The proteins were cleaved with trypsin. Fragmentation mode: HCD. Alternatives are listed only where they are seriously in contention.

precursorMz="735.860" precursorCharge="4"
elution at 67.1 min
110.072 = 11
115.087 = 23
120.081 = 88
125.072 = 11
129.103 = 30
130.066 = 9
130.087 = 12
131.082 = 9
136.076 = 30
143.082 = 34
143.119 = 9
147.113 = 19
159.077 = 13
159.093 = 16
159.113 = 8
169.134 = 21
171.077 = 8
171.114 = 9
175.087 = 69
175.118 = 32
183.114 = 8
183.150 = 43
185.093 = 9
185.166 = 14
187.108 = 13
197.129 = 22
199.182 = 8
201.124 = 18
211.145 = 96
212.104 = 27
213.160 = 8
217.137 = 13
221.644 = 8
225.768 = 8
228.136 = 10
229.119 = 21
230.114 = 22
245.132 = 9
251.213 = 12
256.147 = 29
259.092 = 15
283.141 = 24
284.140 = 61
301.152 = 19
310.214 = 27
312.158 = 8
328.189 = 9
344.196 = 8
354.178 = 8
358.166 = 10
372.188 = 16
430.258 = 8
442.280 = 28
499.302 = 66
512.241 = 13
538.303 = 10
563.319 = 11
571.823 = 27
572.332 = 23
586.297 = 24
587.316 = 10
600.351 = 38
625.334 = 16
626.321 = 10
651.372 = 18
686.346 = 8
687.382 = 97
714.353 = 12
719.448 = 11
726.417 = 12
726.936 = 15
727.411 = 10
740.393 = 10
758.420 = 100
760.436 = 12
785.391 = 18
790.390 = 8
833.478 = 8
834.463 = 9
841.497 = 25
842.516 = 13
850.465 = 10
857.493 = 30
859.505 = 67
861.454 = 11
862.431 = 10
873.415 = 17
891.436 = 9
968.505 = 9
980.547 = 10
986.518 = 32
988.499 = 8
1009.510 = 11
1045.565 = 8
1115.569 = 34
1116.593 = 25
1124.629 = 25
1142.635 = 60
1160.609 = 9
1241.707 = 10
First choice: ATSAAGTIM[Oxidation]TLSSWGTSSVEEVASTGPGIR (confidence 90%)
Modified residues: oxidation on M9; Elemental formula: C123H202N34O47S; Explained intensity: 26%; Backbone bonds with an ion: 8 of 29; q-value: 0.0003; Measured neutral mass: 2939.411 Da; Residues the ladder does not order: A1-V19, P27-I29
Peak labels: 159.093: imm. W | 175.118: y1 | 212.104: GPG internal | 221.644: y4(2+) | 230.114: SAA internal | 301.152: AAGT internal | 344.196: y7(2+) | 358.166: VEE internal | 442.280: y4 | 499.302: y5 | 600.351: y6 | 686.346: y14-NH3(2+) | 687.382: y7 | 758.420: y8 | 857.493: y9 | 1115.569: y11